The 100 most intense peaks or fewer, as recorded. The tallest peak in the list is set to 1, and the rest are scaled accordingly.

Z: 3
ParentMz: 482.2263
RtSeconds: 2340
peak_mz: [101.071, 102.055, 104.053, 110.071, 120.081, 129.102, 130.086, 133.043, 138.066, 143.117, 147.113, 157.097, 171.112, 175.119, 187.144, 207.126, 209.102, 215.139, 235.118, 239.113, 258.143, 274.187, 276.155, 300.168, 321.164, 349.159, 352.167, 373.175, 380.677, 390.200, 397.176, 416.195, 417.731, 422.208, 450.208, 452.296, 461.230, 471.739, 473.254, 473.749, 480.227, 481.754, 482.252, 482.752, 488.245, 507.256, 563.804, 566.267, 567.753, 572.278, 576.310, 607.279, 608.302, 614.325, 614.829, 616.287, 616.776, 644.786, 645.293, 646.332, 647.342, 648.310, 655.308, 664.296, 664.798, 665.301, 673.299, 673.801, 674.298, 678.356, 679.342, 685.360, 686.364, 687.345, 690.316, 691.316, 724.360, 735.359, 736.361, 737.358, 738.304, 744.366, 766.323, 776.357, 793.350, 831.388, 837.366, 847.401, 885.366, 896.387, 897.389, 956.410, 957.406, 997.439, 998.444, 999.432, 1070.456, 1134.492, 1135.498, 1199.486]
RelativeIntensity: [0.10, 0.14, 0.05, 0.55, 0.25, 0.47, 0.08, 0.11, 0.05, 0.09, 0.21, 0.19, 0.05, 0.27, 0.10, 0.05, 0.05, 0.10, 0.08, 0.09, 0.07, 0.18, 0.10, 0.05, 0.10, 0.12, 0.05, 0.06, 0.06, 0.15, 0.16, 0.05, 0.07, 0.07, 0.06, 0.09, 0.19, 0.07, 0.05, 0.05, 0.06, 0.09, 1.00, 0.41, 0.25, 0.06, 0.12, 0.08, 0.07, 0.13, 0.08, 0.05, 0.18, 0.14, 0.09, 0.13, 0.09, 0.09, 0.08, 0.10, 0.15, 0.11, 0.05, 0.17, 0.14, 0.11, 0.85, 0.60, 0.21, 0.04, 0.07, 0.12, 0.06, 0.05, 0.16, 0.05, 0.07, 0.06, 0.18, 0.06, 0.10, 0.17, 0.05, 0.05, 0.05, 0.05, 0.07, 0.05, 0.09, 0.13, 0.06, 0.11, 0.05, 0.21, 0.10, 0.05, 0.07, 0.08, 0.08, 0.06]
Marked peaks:
m/z 102.055: imm. E
m/z 110.071: imm. H
m/z 120.081: imm. F
m/z 129.102: a2
m/z 130.086: y1-NH3
m/z 133.043: imm. C(cam)
m/z 147.113: y1
m/z 157.097: b2
m/z 207.126: int PH-CO
m/z 235.118: int PH
m/z 239.113: int HT
m/z 258.143: y2-H2O
m/z 276.155: y2
m/z 349.159: int GGPH
m/z 373.175: y3-NH3
m/z 390.200: y3
m/z 461.230: y4
m/z 567.753: y10^2
m/z 607.279: y11-H2O^2
m/z 608.302: y5
m/z 644.786: y12^2
m/z 645.293: y12^2 isotope
m/z 664.296: y13-H2O^2
m/z 664.798: y13-H2O^2 isotope
m/z 665.301: y13-H2O^2 2nd isotope
m/z 673.299: y13^2
m/z 673.801: y13^2 isotope
m/z 674.298: y13^2 2nd isotope
m/z 679.342: y6
m/z 736.361: y7
m/z 737.358: y7 isotope
m/z 766.323: b8
m/z 837.366: b9
m/z 896.387: y8
m/z 897.389: y8 isotope
m/z 997.439: y9
m/z 998.444: y9 isotope
m/z 1134.492: y10
m/z 1135.498: y10 isotope
Proposed peptides:
1. VGGPHTC(+57.02)GAFANEK, high
Precursor error: +0.4 ppm; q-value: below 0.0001; Observed mass: 1443.657 Da
Likely interfering peptide: HWIEHGAQPTDR (3+), giving y1 175.119, y4 488.245, b4 566.267, y6 687.345, y7 744.366, b7 831.388

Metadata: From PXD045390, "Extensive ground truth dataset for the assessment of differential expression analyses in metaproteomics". A ground-truth metaproteomics dataset built to benchmark statistical methods for differential protein abundance. Six microbes were grown in biological quadruplicate under one or two conditions (temperature, light, medium, or closely related strains) and their peptides were mixed at defined ratios into three background matrices (mouse feces, sterile corn root, gnotobiotic mouse feces), giving 13 mixes of different complexity in quadruplicate; pure cultures were also measured. Digestion protease: trypsin. Acquisition: HCD on Orbitrap Exploris 480.